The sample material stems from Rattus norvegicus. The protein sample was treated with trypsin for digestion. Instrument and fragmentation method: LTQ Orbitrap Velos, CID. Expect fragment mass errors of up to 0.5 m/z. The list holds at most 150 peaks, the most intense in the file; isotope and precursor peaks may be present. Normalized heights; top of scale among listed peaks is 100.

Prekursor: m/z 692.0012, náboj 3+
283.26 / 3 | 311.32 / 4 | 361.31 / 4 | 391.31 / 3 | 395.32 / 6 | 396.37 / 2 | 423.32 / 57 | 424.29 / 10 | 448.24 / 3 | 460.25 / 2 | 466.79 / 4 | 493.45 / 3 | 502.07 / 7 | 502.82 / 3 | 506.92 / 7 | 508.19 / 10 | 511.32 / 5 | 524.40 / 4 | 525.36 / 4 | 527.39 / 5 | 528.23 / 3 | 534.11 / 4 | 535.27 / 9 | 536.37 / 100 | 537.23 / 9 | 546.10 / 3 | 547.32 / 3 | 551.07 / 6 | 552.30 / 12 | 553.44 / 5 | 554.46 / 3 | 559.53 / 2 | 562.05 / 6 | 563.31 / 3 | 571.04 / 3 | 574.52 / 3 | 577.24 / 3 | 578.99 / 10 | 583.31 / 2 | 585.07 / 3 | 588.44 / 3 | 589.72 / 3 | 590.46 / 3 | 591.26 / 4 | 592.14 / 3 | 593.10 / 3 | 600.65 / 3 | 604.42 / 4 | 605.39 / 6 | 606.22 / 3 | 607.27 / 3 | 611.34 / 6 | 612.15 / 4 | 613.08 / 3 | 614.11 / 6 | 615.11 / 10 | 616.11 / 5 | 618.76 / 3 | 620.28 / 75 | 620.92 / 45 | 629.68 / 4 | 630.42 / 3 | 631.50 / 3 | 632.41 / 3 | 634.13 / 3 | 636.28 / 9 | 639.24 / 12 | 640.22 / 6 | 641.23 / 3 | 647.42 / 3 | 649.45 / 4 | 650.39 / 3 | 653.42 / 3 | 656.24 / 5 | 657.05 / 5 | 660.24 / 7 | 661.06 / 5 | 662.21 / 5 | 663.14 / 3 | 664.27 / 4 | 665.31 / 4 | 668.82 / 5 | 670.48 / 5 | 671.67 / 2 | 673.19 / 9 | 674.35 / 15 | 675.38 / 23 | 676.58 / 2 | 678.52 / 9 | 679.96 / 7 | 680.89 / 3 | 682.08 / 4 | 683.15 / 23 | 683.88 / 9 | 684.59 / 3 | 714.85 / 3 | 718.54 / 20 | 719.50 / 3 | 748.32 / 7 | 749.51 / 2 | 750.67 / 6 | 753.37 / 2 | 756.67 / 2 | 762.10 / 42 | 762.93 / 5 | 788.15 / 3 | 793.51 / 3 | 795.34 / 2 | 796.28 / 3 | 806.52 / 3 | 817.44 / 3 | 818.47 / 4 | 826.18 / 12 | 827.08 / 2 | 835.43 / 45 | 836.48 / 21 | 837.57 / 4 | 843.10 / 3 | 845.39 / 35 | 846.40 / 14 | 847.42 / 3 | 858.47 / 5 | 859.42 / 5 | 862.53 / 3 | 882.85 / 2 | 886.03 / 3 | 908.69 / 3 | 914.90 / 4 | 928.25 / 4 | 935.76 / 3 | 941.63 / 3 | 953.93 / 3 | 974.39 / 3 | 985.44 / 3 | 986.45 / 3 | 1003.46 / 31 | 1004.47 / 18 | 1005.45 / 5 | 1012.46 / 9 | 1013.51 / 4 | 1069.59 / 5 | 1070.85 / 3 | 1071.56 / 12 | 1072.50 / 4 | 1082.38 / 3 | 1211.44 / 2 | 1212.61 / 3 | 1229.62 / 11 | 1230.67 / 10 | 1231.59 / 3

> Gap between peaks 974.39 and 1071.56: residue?
The two peaks differ by 97.17; this matches proline (P), residue mass 97.05.

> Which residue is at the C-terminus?
Arginine, R.

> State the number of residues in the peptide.
Number of residues: 19.

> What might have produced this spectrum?
* FYIQSPVPAPEPGENTGDR, 0.99

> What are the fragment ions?
y8(2+) = 423.32; y4 = 448.24; b4-NH3 = 535.27; y10(2+) = 536.37; b4 = 552.30; b4 iso1 = 553.44; y12(2+) = 620.28; b5 = 639.24; b5 iso1 = 640.22; y6-NH3 = 674.35; y14(2+) = 718.54; y7 = 748.32; y7 iso1 = 749.51; y15(2+) = 762.10; y16(2+) = 826.18; b7 = 835.43; b7 iso1 = 836.48; y8 = 845.39; y8 iso1 = 846.40; y9 = 974.39; b9 = 1003.46; b9 iso1 = 1004.47; y10 = 1071.56; y10 iso1 = 1072.50; b11 = 1229.62; b11 iso1 = 1230.67

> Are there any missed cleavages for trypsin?
None.

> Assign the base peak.
The ion y10(2+) gives the peak at m/z 536.37; it corresponds to the last 10 residues (PEPGENTGDR), charge 2+.

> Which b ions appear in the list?
b4, b5, b7, b9 and b11.